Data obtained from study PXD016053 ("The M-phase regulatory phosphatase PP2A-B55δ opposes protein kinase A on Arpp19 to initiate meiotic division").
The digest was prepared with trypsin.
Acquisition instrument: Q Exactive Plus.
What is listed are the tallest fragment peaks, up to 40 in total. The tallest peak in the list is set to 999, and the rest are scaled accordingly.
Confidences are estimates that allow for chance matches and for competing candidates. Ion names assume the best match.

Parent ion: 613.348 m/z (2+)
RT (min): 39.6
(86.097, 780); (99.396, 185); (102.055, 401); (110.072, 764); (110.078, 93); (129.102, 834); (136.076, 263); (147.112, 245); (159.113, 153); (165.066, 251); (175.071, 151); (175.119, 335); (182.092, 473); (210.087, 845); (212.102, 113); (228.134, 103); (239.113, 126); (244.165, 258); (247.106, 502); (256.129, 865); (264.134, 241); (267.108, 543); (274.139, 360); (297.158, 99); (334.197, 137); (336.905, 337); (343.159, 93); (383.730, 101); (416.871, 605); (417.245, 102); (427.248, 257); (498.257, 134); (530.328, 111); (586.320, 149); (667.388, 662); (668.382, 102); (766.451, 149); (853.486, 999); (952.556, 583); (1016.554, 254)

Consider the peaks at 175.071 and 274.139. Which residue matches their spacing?
Peak-to-peak difference 99.068; matches valine (V), residue mass 99.068.

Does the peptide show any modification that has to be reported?
No, none.

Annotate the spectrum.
[(86.097, "immonium L/I"), (102.055, "immonium E"), (110.072, "immonium H"), (175.071, "b(2)"), (175.119, "y(1)"), (256.129, "b(3)-H2O"), (274.139, "b(3)"), (334.197, "y(5)++"), (383.730, "y(6)++"), (417.245, "y(3)"), (427.248, "y(7)++"), (530.328, "y(4)"), (667.388, "y(5)"), (766.451, "y(6)"), (853.486, "y(7)"), (952.556, "y(8)")]

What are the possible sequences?
SSVVSVHLIER, very strong

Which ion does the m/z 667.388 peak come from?
Peak at m/z 667.388, assigned y(5): the last 5 residues (HLIER), charge 1+.

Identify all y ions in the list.
y1, y3, y4, y5, y6, y7 and y8.